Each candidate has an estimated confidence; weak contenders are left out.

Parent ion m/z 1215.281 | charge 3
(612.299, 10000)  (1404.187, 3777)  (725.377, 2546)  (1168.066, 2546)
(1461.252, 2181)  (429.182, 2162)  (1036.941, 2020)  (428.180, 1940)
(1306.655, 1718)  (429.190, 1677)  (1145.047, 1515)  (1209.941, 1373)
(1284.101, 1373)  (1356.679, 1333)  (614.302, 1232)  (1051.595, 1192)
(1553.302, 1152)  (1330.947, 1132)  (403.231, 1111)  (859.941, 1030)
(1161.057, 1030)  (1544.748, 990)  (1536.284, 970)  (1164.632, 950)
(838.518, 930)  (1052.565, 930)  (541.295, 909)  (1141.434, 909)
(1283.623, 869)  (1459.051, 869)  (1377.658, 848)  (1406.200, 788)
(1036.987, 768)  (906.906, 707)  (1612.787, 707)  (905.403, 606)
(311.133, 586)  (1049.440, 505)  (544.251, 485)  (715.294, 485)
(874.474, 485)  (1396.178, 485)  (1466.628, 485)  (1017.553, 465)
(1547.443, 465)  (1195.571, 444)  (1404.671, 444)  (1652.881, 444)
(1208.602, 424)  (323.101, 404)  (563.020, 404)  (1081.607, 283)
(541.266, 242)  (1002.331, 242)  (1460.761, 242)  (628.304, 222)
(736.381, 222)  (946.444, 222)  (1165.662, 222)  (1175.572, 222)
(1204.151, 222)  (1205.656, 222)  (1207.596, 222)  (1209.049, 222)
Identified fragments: 905.403 y15++; 1168.066 y20++; 428.180 b4; 541.266 b5; 612.299 b6; 725.377 b7
What it could be:
* (+42.01)-AQADIALIGLAVMGQNLILNM(+15.99)NDHGFVVC(+57.02)AFNR | 0.60
Neutral mass: 3642.821 Da

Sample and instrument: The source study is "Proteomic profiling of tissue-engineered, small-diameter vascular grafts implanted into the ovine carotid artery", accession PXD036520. Taxonomy: Ovis aries. Peptides were generated by digestion with trypsin. MS used: timsTOF Pro.